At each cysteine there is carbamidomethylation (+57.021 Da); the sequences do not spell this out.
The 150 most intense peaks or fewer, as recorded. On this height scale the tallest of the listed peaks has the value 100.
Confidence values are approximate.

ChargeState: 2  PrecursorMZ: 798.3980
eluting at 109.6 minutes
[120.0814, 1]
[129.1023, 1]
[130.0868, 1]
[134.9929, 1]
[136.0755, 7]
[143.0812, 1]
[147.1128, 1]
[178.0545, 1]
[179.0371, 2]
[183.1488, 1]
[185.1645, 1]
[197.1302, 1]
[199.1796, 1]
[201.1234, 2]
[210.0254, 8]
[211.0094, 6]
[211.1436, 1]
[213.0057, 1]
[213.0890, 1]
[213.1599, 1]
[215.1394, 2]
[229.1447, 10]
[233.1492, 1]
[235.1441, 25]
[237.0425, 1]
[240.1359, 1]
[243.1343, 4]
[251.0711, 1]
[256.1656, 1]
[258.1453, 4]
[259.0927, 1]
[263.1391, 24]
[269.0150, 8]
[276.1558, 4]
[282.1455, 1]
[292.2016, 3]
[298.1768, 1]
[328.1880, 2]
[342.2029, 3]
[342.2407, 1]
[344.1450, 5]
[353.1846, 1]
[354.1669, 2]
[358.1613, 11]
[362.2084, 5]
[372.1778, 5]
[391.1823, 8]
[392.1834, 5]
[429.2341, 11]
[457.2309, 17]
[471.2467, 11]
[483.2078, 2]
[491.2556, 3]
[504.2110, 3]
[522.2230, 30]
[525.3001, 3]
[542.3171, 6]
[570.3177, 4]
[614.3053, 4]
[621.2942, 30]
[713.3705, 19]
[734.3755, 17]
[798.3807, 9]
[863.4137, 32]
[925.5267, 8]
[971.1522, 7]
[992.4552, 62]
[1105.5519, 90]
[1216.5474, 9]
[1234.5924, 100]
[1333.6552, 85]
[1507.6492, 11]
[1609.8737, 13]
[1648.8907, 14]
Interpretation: VYVELQ(deam)ELVMDEK [very strong, 99%]
Chemical formula: C71H114N14O25S | Precursor error: +0.9 ppm | Share of listed intensity explained: 73% | Bond coverage: 11 of 12 | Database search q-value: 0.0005 | From protein: Band 3 anion transport protein (SLC4A1, P02730) | Protein positions: 57-69 | Taxon: Homo sapiens | Precursor neutral mass: 1594.781 Da | Order not fixed by the main ion series: V1-Y2
Peaks accounted for: 129.10 y1-H2O | 130.09 y1-NH3 | 136.08 immonium Y | 147.11 y1 | 185.16 int. LV-CO | 213.16 int. LV | 215.14 int. EL-CO | 235.14 a2 | 243.13 int. EL | 258.15 y2-H2O | 259.09 int. Q(deam)E | 263.14 b2 | 276.16 y2 | 342.20 int. VEL | 354.17 int. ELQ(deam)-H2O | 362.21 b3 | 372.18 int. ELQ(deam) | 391.18 y3 | 392.18 int. YVE | 471.25 int. VELQ(deam) | 491.26 b4 | 504.21 y4-H2O | 522.22 y4 | 621.29 y5 | 734.38 y6 | 863.41 y7 | 992.46 y8 | 1105.55 y9 | 1234.59 y10 | 1333.66 y11

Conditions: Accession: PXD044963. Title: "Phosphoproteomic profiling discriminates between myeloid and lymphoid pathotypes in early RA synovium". Material from Homo sapiens was analysed. Recorded for this sample: material: synovial tissue biopsy; clinical group: rheumatoid arthritis, myeloid pathotype; treatment: none (treatment-naive); extract: total proteome. Digestion protease: trypsin. Instrument = Q Exactive.